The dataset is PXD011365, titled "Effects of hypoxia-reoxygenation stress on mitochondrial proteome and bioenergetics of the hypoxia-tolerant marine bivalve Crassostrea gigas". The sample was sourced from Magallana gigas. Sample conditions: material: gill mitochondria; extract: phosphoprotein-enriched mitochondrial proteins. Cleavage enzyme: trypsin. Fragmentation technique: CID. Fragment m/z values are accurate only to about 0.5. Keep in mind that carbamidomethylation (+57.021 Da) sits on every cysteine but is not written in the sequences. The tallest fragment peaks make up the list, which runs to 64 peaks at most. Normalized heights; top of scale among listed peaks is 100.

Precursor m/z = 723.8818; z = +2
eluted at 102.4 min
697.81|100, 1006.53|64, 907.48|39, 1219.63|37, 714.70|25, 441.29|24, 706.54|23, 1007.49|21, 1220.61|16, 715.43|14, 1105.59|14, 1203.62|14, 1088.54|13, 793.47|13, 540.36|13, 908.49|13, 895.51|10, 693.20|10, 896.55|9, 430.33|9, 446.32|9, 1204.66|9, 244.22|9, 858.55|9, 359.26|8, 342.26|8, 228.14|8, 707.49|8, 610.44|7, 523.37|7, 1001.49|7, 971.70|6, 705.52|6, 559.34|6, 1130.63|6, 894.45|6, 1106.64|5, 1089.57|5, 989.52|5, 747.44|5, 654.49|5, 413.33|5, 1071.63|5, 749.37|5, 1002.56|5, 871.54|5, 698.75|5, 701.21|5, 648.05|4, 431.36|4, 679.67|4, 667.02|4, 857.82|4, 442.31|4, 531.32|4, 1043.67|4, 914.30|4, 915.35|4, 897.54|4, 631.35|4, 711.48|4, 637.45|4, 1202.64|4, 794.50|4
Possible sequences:
- NINVVNSFLSDPK (0.99)
Calculated monoisotopic mass: 1445.7514 Da; Order not fixed by the main ion series: P12-K13
Assignments: b(2)+ at 228.14, y(2)+ at 244.22, b(3)+ at 342.26, y(3)+ at 359.26, a(4)+ at 413.33, b(4)+ at 441.29, b(4)+ 13C at 442.31, y(4)+ at 446.32, b(5)-NH3+ at 523.37, b(5)+ at 540.36, y(5)+ at 559.34, y(11)++ at 610.44, b(6)-NH3+ at 637.45, b(6)+ at 654.49, y(12)++ at 667.02, y(6)+ at 706.54, y(6)+ 13C at 707.49, prec-H2O++ at 714.70, y(7)+ at 793.47, y(7)+ 13C at 794.50, b(8)-NH3+ at 871.54, y(8)+ at 907.48, y(8)+ 13C at 908.49, y(9)-NH3+ at 989.52, b(9)+ at 1001.49, b(9)+ 13C at 1002.56, y(9)+ at 1006.53, y(9)+ 13C at 1007.49, b(10)-NH3+ at 1071.63, b(10)+ at 1088.54, b(10)+ 13C at 1089.57, y(10)+ at 1105.59, y(10)+ 13C at 1106.64, y(11)-NH3+ at 1202.64, b(11)+ at 1203.62, b(11)+ 13C at 1204.66, y(11)+ at 1219.63, y(11)+ 13C at 1220.61